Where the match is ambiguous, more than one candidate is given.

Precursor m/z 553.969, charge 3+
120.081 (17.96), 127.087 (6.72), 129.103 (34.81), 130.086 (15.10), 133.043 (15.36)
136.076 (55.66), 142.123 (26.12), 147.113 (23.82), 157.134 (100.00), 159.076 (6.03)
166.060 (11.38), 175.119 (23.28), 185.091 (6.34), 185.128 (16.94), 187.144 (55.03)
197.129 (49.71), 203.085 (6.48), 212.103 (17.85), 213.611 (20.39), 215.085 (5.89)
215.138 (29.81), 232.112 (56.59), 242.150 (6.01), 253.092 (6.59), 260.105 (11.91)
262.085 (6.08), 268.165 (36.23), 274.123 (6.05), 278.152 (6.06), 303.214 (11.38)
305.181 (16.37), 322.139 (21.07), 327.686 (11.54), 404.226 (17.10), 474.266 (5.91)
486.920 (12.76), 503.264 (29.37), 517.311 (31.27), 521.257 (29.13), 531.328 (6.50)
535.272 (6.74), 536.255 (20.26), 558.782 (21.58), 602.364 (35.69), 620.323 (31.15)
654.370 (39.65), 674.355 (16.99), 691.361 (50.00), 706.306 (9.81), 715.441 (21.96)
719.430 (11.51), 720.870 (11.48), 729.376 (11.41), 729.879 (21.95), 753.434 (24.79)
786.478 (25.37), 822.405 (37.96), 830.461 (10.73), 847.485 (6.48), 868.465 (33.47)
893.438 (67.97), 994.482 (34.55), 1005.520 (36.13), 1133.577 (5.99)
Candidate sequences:
* AIQTLQHDVHLQTR, probability 99%
Chemical formula: C71H118N24O22 | Bond coverage: 10 of 13 | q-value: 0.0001 | Residues the ladder does not order: A1-I2, T4-L5, Q12-T13
Fragment assignments:
a2+ 157.13
y5+ 654.37
y8+ 1005.52
y7+ 868.47
y4+ 517.31
b11-NH3++ 620.32
y8++ 503.26
y6+ 753.43
y1+ 175.12
y12-NH3++ 729.88
y9-NH3++ 558.78
y3+ 404.23
y11++ 674.36
b2+ 185.13
y5++ 327.69
y12-H2O++ 729.38
y9+ 1133.58

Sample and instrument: Derived from Dreissena polymorpha. Proteins were subjected to digestion with trypsin. The instrument in this experiment was Q Exactive HF.